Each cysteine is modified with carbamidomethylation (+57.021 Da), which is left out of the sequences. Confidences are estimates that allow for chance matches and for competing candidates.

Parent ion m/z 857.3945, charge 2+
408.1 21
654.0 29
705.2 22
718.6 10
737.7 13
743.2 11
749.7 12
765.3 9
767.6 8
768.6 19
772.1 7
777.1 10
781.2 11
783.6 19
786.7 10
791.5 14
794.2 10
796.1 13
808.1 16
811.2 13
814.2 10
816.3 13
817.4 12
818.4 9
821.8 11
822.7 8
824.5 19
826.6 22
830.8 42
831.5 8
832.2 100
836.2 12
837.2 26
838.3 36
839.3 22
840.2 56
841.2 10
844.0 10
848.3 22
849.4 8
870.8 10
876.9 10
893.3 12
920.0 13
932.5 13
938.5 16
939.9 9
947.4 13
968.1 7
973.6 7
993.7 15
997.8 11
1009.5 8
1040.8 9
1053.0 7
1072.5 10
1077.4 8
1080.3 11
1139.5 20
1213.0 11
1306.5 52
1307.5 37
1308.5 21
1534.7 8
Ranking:
1) MFEPEFDLSWDGLK (99%)
Mods: none | Molecular formula: C80H112N16O24S | Share of listed intensity explained: 21% | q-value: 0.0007 | Protein: Peptidase S1 domain-containing protein (PMACD_LOCUS610, A0A821LFK9) | Residues: 291-304 | Measured neutral mass: 1712.774 Da | Residues the ladder does not order: M1-F2, P4-E5, D7-L8, S9-K14
Matched peaks:
m/z 1306.5: y11
m/z 1307.5: y11 isotope
m/z 654.0: y11^2+
m/z 848.3: parent-H2O^2+
m/z 705.2: y6
m/z 408.1: b3
m/z 781.2: b6
m/z 1080.3: y9
m/z 718.6: y12^2+
m/z 1009.5: b8

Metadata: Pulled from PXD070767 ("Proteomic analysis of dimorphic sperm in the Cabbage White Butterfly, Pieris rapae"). The analysed material came from Pieris rapae rapae. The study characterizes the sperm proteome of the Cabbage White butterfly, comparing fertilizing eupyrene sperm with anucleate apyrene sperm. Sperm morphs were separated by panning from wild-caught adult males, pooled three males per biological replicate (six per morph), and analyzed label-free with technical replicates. Recorded for this sample: health: wild-caught adult male. Enzyme: trypsin. Acquisition details: instrument Orbitrap Fusion Lumos, fragmentation CID. Fragment m/z values are accurate only to about 0.5.